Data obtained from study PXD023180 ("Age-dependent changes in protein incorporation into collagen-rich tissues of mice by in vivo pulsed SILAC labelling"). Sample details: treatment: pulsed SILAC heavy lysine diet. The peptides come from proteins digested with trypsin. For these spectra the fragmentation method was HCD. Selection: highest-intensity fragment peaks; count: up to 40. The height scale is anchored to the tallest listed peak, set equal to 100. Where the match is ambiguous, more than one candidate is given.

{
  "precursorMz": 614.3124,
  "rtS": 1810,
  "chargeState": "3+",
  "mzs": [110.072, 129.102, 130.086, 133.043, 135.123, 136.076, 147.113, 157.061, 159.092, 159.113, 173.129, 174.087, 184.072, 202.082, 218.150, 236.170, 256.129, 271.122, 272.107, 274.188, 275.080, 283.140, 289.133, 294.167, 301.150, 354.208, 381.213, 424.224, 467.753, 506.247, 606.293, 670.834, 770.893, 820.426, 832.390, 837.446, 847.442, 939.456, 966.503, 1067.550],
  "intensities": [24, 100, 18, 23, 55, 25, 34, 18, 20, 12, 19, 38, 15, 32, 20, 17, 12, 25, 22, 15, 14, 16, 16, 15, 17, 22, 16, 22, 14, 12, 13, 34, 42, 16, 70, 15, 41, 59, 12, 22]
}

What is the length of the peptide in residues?
17 residues long.

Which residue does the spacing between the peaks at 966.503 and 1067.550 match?
gap=101.047; residue=threonine (T); residue mass=101.048

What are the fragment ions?
y4 (354.208), y6 +HD (606.293), y8 +PE (832.390), y9 +K(+6) (966.503), y10 +T (1067.550), y12(2+) +SW (670.834), y14(2+) +SL (770.893), y15(2+) +V (820.426), b2 +NS (202.082), b3 +V (301.150), y1-H2O (135.123), b2-H2O (184.072), b3-H2O (283.140), a2 (174.087), imm(H) (110.072), imm(W) (159.092)

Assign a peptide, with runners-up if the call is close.
NSVSLSWTK(+6)PEHDGGSK(+6) (near certain)